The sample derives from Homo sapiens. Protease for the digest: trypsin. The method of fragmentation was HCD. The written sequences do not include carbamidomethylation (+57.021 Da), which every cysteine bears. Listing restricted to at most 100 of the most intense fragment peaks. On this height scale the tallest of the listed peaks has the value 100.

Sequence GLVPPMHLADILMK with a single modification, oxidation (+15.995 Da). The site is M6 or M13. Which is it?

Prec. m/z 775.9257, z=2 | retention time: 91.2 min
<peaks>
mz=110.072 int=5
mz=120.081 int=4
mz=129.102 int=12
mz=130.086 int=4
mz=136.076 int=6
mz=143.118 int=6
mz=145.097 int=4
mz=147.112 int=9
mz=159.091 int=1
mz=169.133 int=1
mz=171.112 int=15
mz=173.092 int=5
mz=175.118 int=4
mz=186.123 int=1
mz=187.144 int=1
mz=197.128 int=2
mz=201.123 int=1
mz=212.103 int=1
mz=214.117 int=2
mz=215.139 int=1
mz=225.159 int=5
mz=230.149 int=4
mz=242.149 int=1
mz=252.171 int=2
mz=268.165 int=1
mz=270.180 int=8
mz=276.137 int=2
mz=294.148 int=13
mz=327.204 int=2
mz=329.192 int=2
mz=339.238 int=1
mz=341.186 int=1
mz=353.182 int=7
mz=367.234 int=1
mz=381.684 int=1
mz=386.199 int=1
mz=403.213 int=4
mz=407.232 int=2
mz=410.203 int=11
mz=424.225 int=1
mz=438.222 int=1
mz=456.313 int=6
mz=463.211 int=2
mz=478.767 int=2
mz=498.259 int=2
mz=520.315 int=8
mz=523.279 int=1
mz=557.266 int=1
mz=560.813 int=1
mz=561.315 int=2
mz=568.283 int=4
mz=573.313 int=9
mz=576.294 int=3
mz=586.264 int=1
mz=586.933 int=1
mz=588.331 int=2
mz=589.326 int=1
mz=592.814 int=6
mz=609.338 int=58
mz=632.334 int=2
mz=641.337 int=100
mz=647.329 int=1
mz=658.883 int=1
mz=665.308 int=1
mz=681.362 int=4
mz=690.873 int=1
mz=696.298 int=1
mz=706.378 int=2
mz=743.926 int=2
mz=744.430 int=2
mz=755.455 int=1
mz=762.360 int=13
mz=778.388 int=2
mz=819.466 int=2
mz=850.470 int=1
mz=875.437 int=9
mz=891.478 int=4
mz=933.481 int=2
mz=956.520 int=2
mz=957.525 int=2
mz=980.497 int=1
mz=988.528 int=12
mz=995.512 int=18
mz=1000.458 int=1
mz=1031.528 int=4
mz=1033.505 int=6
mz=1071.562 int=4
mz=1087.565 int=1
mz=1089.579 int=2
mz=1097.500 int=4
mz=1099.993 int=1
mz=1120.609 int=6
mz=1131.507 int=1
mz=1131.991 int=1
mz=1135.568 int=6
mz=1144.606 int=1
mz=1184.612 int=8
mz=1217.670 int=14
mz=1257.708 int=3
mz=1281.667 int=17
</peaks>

The residue carrying it is M13: GLVPPMHLADILM[Oxidation]K. M13 accounts for y2 at 294.148, y4 at 520.315 and b10 at 1031.528, which M6 cannot do.

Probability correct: 99%
Ions assigned:
110.072 Imm-H
129.102 y1-18
130.086 y1-17
143.118 a2
147.112 y1
169.133 VP-28 internal
171.112 b2
197.128 VP internal
230.149 y2-64
252.171 b3-18
270.180 b3
276.137 y2-18
294.148 y2
339.238 a4
367.234 b4
407.232 y3
463.211 PPMH internal
478.767 y8(2+)
520.315 y4
560.813 y10-64(2+)
561.315 y10-64(2+) M+1
576.294 PPMHL internal
592.814 y10(2+)
609.338 y11-64(2+)
632.334 y11-18(2+)
641.337 y11(2+)
647.329 PPMHLA internal
665.308 PMHLAD internal
690.873 y12(2+)
706.378 y6
743.926 precursor-64(2+)
744.430 precursor-64(2+) M+1
819.466 y7
956.520 y8
957.525 y8 M+1
1031.528 b10
1087.565 y9
1120.609 y10-64
1144.606 b11
1184.612 y10
1217.670 y11-64
1257.708 b12
1281.667 y11